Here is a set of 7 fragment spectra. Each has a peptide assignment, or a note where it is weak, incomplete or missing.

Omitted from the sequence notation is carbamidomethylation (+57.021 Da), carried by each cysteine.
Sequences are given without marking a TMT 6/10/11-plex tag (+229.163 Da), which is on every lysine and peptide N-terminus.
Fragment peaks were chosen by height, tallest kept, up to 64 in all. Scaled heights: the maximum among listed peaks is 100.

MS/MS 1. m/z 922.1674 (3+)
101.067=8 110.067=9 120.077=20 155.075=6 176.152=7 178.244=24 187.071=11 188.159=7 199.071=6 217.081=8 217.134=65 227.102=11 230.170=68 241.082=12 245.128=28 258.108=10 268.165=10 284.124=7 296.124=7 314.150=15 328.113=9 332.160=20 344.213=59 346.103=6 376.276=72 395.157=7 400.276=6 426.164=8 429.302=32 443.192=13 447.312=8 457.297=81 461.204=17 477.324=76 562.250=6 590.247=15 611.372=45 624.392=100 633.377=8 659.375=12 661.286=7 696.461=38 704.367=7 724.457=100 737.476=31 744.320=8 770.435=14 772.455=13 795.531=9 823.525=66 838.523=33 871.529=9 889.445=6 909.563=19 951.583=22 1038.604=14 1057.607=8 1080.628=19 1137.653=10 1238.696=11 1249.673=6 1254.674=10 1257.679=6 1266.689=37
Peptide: NLPGLVQEGEPFSEEATLFTK (0.99)
Explained peaks:
101.067=8(?) 110.067=9(?) 120.077=20(?) 155.075=6(?) 176.152=7(?) 178.244=24(?) 187.071=11(internal-EG) 188.159=7(?) 199.071=6(internal-SE-18) 217.081=8(internal-SE) 217.134=65(internal-PF-28) 227.102=11(internal-EP) 230.170=68(cleaved tag) 241.082=12(?) 245.128=28(internal-PF) 258.108=10(internal-QE) 268.165=10(internal-LPG) 284.124=7(internal-GEP) 296.124=7(?) 314.150=15(internal-PFS-18) 328.113=9(?) 332.160=20(internal-PFS) 344.213=59(b1) 346.103=6(?) 376.276=72(y1) 395.157=7(?) 400.276=6(?) 426.164=8(?) 429.302=32(a2) 443.192=13(?) 447.312=8(?) 457.297=81(b2) 461.204=17(internal-EPFS) 477.324=76(y2) 562.250=6(?) 590.247=15(internal-PFSEE) 611.372=45(b4) 624.392=100(y3) 633.377=8(?) 659.375=12(?) 661.286=7(internal-PFSEEA) 696.461=38(a5) 704.367=7(?) 724.457=100(b5) 737.476=31(y4) 744.320=8(?) 770.435=14(?) 772.455=13(?) 795.531=9(a6) 823.525=66(b6) 838.523=33(y5) 871.529=9(?) 889.445=6(?) 909.563=19(y6) 951.583=22(b7) 1038.604=14(y7) 1057.607=8(?) 1080.628=19(b8) 1137.653=10(b9) 1238.696=11(a10) 1249.673=6(b10-17) 1254.674=10(y9) 1257.679=6(?) 1266.689=37(b10)

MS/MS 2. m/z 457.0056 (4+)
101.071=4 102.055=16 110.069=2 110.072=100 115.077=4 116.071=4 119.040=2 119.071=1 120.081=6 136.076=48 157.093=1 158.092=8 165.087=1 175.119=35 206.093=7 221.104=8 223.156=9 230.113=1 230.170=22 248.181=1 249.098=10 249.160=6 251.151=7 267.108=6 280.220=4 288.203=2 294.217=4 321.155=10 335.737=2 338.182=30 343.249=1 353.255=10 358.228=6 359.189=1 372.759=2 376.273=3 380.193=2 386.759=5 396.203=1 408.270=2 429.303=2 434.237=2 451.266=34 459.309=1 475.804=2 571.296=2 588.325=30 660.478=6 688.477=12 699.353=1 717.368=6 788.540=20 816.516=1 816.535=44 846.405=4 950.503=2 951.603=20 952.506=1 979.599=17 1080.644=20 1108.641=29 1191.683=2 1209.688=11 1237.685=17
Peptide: KTQYEEHIYR (0.99)
Explained peaks:
101.071=4(imm Q) 102.055=16(imm E) 110.069=2(?) 110.072=100(imm H) 115.077=4(?) 116.071=4(?) 119.040=2(?) 119.071=1(?) 120.081=6(?) 136.076=48(imm Y) 157.093=1(?) 158.092=8(y1-17) 165.087=1(?) 175.119=35(y1) 206.093=7(?) 221.104=8(?) 223.156=9(internal-HI-28) 230.113=1(internal-TQ) 230.170=22(cleaved tag) 248.181=1(?) 249.098=10(internal-EH-18) 249.160=6(?) 251.151=7(internal-HI) 267.108=6(internal-EH) 280.220=4(?) 288.203=2(?) 294.217=4(b1^2) 321.155=10(y2-17) 335.737=2(b2-18^2) 338.182=30(y2) 343.249=1(?) 353.255=10(?) 358.228=6(?) 359.189=1(y5^2) 372.759=2(?) 376.273=3(?) 380.193=2(internal-EHI) 386.759=5(?) 396.203=1(?) 408.270=2(?) 429.303=2(?) 434.237=2(y3-17) 451.266=34(y3) 459.309=1(?) 475.804=2(?) 571.296=2(y4-17) 588.325=30(y4) 660.478=6(a2) 688.477=12(b2) 699.353=1(y5-18) 717.368=6(y5) 788.540=20(a3) 816.516=1(?) 816.535=44(b3) 846.405=4(y6) 950.503=2(?) 951.603=20(a4) 952.506=1(?) 979.599=17(b4) 1080.644=20(a5) 1108.641=29(b5) 1191.683=2(?) 1209.688=11(a6) 1237.685=17(b6)

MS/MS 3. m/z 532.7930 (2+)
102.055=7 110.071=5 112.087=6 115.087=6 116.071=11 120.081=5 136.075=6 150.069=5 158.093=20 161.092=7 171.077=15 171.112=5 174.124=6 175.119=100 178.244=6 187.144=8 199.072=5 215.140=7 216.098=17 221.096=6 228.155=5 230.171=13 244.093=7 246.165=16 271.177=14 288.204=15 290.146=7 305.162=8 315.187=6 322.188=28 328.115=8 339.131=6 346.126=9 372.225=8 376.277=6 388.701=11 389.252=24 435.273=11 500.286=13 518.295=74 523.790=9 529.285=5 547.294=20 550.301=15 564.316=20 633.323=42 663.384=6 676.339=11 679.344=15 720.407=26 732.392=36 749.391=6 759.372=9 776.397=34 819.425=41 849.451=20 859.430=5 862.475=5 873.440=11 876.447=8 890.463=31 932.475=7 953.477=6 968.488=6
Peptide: TSEETIR (0.80); else none of these (0.20)
Explained peaks:
102.055=7(imm E) 110.071=5(?) 112.087=6(imm R-17) 115.087=6(?) 116.071=11(?) 120.081=5(?) 136.075=6(?) 150.069=5(?) 158.093=20(y1-17) 161.092=7(?) 171.077=15(?) 171.112=5(?) 174.124=6(?) 175.119=100(y1) 178.244=6(?) 187.144=8(?) 199.072=5(?) 215.140=7(?) 216.098=17(?) 221.096=6(?) 228.155=5(?) 230.171=13(cleaved tag) 244.093=7(?) 246.165=16(?) 271.177=14(y2-17) 288.204=15(y2) 290.146=7(?) 305.162=8(?) 315.187=6(?) 322.188=28(?) 328.115=8(internal-SEE-18) 339.131=6(?) 346.126=9(internal-SEE) 372.225=8(y3-17) 376.277=6(?) 388.701=11(?) 389.252=24(y3) 435.273=11(?) 500.286=13(y4-18) 518.295=74(y4) 523.790=9(prec-18^2) 529.285=5(b3-18) 547.294=20(b3) 550.301=15(?) 564.316=20(?) 633.323=42(?) 663.384=6(?) 676.339=11(b4) 679.344=15(?) 720.407=26(?) 732.392=36(?) 749.391=6(?) 759.372=9(b5-18) 776.397=34(?) 819.425=41(?) 849.451=20(?) 859.430=5(?) 862.475=5(a6) 873.440=11(?) 876.447=8(?) 890.463=31(b6) 932.475=7(?) 953.477=6(?) 968.488=6(?)

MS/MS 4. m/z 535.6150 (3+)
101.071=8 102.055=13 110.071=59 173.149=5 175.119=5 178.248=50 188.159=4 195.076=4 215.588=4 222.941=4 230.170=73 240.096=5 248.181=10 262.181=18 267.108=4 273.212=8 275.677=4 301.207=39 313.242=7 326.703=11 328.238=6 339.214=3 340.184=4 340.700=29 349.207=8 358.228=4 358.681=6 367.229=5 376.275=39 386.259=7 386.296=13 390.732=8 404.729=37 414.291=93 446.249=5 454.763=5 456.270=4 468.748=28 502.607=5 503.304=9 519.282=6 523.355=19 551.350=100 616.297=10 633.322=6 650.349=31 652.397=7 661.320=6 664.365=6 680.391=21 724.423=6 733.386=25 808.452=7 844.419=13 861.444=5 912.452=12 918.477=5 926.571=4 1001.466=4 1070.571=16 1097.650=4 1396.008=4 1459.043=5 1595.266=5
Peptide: AIHEQM[+15.9949]NCK (0.99)
Explained peaks:
101.071=8(imm Q) 102.055=13(imm E) 110.071=59(imm H) 173.149=5(?) 175.119=5(?) 178.248=50(?) 188.159=4(?) 195.076=4(?) 215.588=4(?) 222.941=4(?) 230.170=73(cleaved tag) 240.096=5(?) 248.181=10(?) 262.181=18(?) 267.108=4(internal-HE) 273.212=8(a1) 275.677=4(?) 301.207=39(b1) 313.242=7(?) 326.703=11(?) 328.238=6(?) 339.214=3(?) 340.184=4(?) 340.700=29(b4^2) 349.207=8(?) 358.228=4(?) 358.681=6(?) 367.229=5(?) 376.275=39(y1) 386.259=7(?) 386.296=13(a2) 390.732=8(?) 404.729=37(b5^2) 414.291=93(b2) 446.249=5(?) 454.763=5(?) 456.270=4(?) 468.748=28(?) 502.607=5(?) 503.304=9(?) 519.282=6(y2-17) 523.355=19(a3) 551.350=100(b3) 616.297=10(?) 633.322=6(y3-17) 650.349=31(y3) 652.397=7(a4) 661.320=6(?) 664.365=6(?) 680.391=21(b4) 724.423=6(?) 733.386=25(y4-64) 808.452=7(b5) 844.419=13(?) 861.444=5(y5-64) 912.452=12(?) 918.477=5(?) 926.571=4(?) 1001.466=4(?) 1070.571=16(?) 1097.650=4(?) 1396.008=4(?) 1459.043=5(?) 1595.266=5(?)

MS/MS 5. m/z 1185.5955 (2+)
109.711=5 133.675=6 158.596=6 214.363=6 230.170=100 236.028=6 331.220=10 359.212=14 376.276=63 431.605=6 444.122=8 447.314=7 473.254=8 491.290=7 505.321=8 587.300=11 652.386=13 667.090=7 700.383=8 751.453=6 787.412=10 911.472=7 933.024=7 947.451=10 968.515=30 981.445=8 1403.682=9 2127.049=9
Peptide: EGGGGISCVLQDGCVFEK (0.99)
Explained peaks:
109.711=5(?) 133.675=6(?) 158.596=6(?) 214.363=6(?) 230.170=100(cleaved tag) 236.028=6(?) 331.220=10(a1) 359.212=14(b1) 376.276=63(y1) 431.605=6(?) 444.122=8(?) 447.314=7(?) 473.254=8(b3) 491.290=7(?) 505.321=8(y2) 587.300=11(b5) 652.386=13(y3) 667.090=7(?) 700.383=8(b6) 751.453=6(y4) 787.412=10(b7) 911.472=7(y5) 933.024=7(?) 947.451=10(b8) 968.515=30(y6) 981.445=8(?) 1403.682=9(?) 2127.049=9(?)

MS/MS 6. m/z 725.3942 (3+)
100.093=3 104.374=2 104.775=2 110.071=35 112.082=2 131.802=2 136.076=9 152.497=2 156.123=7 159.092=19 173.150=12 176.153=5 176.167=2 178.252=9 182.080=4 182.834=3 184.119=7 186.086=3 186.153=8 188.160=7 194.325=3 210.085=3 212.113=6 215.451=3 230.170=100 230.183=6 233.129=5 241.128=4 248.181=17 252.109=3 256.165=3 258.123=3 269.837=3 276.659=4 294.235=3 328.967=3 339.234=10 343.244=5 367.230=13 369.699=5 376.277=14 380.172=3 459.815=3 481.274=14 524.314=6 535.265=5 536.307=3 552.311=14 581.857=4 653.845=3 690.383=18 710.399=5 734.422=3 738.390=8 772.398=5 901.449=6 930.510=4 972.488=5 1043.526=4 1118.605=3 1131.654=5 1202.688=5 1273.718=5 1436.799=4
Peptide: HNAWYAALATRPGCK (0.99)
Explained peaks:
100.093=3(?) 104.374=2(?) 104.775=2(?) 110.071=35(imm H) 112.082=2(?) 131.802=2(?) 136.076=9(imm Y) 152.497=2(?) 156.123=7(?) 159.092=19(imm W) 173.150=12(?) 176.153=5(?) 176.167=2(?) 178.252=9(?) 182.080=4(?) 182.834=3(?) 184.119=7(b1^2) 186.086=3(?) 186.153=8(?) 188.160=7(?) 194.325=3(?) 210.085=3(?) 212.113=6(?) 215.451=3(?) 230.170=100(cleaved tag) 230.183=6(?) 233.129=5(?) 241.128=4(?) 248.181=17(?) 252.109=3(?) 256.165=3(internal-AAL) 258.123=3(internal-AW) 269.837=3(?) 276.659=4(b3^2) 294.235=3(?) 328.967=3(?) 339.234=10(a1) 343.244=5(?) 367.230=13(b1) 369.699=5(b4^2) 376.277=14(y1) 380.172=3(?) 459.815=3(?) 481.274=14(b2) 524.314=6(a3) 535.265=5(?) 536.307=3(y2) 552.311=14(b3) 581.857=4(?) 653.845=3(?) 690.383=18(y4) 710.399=5(a4) 734.422=3(?) 738.390=8(b4) 772.398=5(?) 901.449=6(b5) 930.510=4(y6-17) 972.488=5(b6) 1043.526=4(b7) 1118.605=3(?) 1131.654=5(y8) 1202.688=5(y9) 1273.718=5(y10) 1436.799=4(y11)

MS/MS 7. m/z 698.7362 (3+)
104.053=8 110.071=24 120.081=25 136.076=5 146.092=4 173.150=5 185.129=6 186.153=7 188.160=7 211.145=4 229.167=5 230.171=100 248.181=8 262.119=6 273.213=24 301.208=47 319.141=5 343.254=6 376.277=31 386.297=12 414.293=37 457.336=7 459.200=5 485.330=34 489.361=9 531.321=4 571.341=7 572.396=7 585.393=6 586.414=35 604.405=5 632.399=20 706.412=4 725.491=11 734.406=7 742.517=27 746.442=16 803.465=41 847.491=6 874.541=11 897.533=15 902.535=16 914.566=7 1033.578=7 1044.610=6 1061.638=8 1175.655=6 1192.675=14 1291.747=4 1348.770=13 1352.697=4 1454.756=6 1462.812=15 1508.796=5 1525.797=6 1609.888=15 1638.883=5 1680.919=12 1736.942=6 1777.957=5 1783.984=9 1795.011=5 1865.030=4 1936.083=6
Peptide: ALAFNGVMFGDRPLK (0.99)
Explained peaks:
104.053=8(imm M) 110.071=24(?) 120.081=25(imm F) 136.076=5(?) 146.092=4(?) 173.150=5(?) 185.129=6(internal-LA) 186.153=7(?) 188.160=7(?) 211.145=4(internal-PL) 229.167=5(?) 230.171=100(cleaved tag) 248.181=8(?) 262.119=6(internal-FN) 273.213=24(a1) 301.208=47(b1) 319.141=5(internal-FNG) 343.254=6(?) 376.277=31(y1) 386.297=12(a2) 414.293=37(b2) 457.336=7(a3) 459.200=5(?) 485.330=34(b3) 489.361=9(y2) 531.321=4(y7^2) 571.341=7(?) 572.396=7(?) 585.393=6(?) 586.414=35(y3) 604.405=5(a4) 632.399=20(b4) 706.412=4(?) 725.491=11(y4-17) 734.406=7(?) 742.517=27(y4) 746.442=16(b5) 803.465=41(b6) 847.491=6(?) 874.541=11(a7) 897.533=15(y6-17) 902.535=16(b7) 914.566=7(y6) 1033.578=7(b8) 1044.610=6(y7-17) 1061.638=8(y7) 1175.655=6(y8-17) 1192.675=14(y8) 1291.747=4(y9) 1348.770=13(y10) 1352.697=4(b11) 1454.756=6(?) 1462.812=15(y11) 1508.796=5(b12) 1525.797=6(?) 1609.888=15(y12) 1638.883=5(?) 1680.919=12(y13) 1736.942=6(?) 1777.957=5(?) 1783.984=9(?) 1795.011=5(?) 1865.030=4(?) 1936.083=6(?)

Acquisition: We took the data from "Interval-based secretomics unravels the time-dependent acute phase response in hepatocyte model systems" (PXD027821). The sample analysed here came from Homo sapiens. Peptides were generated by digestion with trypsin. Instrument used: Q Exactive.